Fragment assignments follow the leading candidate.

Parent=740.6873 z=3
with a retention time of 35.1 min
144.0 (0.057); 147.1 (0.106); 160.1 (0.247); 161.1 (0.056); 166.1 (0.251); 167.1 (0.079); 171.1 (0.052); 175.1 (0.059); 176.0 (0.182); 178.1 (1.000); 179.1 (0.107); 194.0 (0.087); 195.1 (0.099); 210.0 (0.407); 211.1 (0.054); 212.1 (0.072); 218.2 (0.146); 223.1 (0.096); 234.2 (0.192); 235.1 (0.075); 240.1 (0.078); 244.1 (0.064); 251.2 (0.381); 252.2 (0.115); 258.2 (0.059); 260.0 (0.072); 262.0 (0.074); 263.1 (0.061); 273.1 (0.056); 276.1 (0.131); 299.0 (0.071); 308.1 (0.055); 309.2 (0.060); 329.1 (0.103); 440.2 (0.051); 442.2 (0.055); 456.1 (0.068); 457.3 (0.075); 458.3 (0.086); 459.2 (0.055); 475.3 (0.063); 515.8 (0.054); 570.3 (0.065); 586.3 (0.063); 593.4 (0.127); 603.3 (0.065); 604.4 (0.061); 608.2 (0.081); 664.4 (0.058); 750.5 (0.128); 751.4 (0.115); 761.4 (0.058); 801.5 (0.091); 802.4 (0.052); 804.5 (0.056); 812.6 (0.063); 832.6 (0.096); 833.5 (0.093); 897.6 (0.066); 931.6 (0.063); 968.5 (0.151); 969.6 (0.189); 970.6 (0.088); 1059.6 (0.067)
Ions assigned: 175.1 -> y(1); 593.4 -> b(6); 664.4 -> y(5); 761.4 -> b(8); 801.5 -> y(6); 802.4 -> y(6) isotope; 832.6 -> b(9); 931.6 -> b(10); 1059.6 -> y(8)
Possible peptides: {"[+57.0215]-RPGPGAPAAVTEEEHC[+57.0215]TVER": "30%", "anything else": "70%"}

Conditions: Peptides were produced with trypsin as the protease. Note that fragmentation was by HCD. Fragments were measured at unit resolution, so match them within 0.5 m/z.